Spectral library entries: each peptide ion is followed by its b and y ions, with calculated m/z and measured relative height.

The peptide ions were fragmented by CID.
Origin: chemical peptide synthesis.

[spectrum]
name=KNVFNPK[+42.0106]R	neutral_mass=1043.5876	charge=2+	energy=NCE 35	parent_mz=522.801
|mz|relative abundance|Annotation|
|:-:|:-:|:-:|
|175.119|5.0|y1|
|243.145|6.0|b2|
|342.214|7.0|b3|
|345.224|2.0|y2|
|352.198|1.0|y5^2|
|401.732|2.0|y6^2|
|442.277|36.0|y3|
|458.754|3.0|y7^2|
|489.282|7.0|b4|
|556.320|30.0|y4|
|603.325|5.0|b5|
|703.389|65.0|y5|
|802.457|44.0|y6|
|870.483|7.0|b7|
|916.500|100.0|y7|

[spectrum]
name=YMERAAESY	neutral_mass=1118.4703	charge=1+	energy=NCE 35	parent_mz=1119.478
|mz|relative abundance|Annotation|
|:-:|:-:|:-:|
|424.154|2.0|b3|
|540.230|3.0|y5|
|580.255|24.0|b4|
|651.292|7.0|b5|
|696.331|49.0|y6|
|722.329|14.0|b6|
|825.374|4.0|y7|
|851.372|88.0|b7|
|938.404|45.0|b8|
|956.414|100.0|y8|

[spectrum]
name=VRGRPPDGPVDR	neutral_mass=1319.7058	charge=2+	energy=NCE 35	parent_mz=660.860
|mz|relative abundance|Annotation|
|:-:|:-:|:-:|
|256.177|1.0|b2|
|469.299|6.0|b4|
|533.275|2.0|y10^2|
|543.289|74.0|y5|
|566.352|2.0|b5|
|573.804|28.0|b11^2|
|611.326|1.0|y11^2|
|778.432|100.0|b7|
|835.453|2.0|b8|
|852.421|4.0|y8|
|1146.601|81.0|b11|

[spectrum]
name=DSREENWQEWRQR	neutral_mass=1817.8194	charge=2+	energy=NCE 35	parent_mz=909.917
|mz|relative abundance|Annotation|
|:-:|:-:|:-:|
|303.178|2.0|y2|
|488.210|5.0|b4|
|544.773|2.0|y7^2|
|601.794|2.0|y8^2|
|617.253|7.0|b5|
|645.358|13.0|y4|
|666.316|3.0|y9^2|
|680.781|1.0|b10^2|
|730.837|5.0|y10^2|
|731.295|6.0|b6|
|758.832|5.0|b11^2|
|774.401|25.0|y5|
|808.887|4.0|y11^2|
|822.861|41.0|b12^2|
|852.404|100.0|y12^2|
|902.459|14.0|y6|
|1045.433|2.0|b8|
|1088.538|3.0|y7|
|1174.476|12.0|b9|
|1202.581|8.0|y8|
|1331.624|4.0|y9|
|1460.667|1.0|y10|
|1516.656|2.0|b11|
|1644.715|3.0|b12|

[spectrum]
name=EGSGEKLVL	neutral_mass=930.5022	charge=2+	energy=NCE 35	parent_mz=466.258
|mz|relative abundance|Annotation|
|:-:|:-:|:-:|
|132.102|7.7|y1|
|187.071|5.1|b2|
|231.170|30.8|y2|
|274.103|5.1|b3|
|344.254|2.6|y3|
|351.177|5.1|b7^2|
|373.226|15.4|y7^2|
|400.711|56.4|b8^2|
|401.737|2.6|y8^2|
|460.167|2.6|b5|
|472.349|15.4|y4|
|588.262|2.6|b6|
|601.392|5.1|y5|
|658.413|7.7|y6|
|701.346|25.6|b7|
|745.445|10.3|y7|
|800.415|100.0|b8|
|802.467|2.6|y8|

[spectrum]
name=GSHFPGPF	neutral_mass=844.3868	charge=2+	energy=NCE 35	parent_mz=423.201
|mz|relative abundance|Annotation|
|:-:|:-:|:-:|
|166.086|2.0|y1|
|263.139|52.0|y2|
|282.120|10.0|b3|
|320.160|9.0|y3|
|340.661|100.0|b7^2|
|394.690|3.0|y7^2|
|417.213|17.0|y4|
|429.188|7.0|b4|
|526.241|9.0|b5|
|564.282|7.0|y5|
|583.262|56.0|b6|
|680.315|6.0|b7|

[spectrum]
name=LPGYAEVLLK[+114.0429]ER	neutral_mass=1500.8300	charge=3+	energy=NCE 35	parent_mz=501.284
|mz|relative abundance|Annotation|
|:-:|:-:|:-:|
|175.119|5.5|y1|
|211.144|3.3|b2|
|273.653|9.9|y3^2|
|304.162|36.3|y2|
|330.195|50.5|y4^2|
|386.737|36.3|y5^2|
|431.229|2.2|b4|
|436.272|7.7|y6^2|
|536.311|4.4|y8^2|
|546.299|100.0|y3|
|599.845|3.3|b10^2|
|617.843|3.3|y9^2|
|631.309|19.8|b6|
|646.354|24.2|y10^2|
|659.383|76.9|y4|
|664.366|1.1|b11^2|
|694.880|46.1|y11^2|
|730.377|79.1|b7|
|772.468|13.2|y5|
|843.461|53.8|b8|
|871.536|2.2|y6|
|956.545|9.9|b9|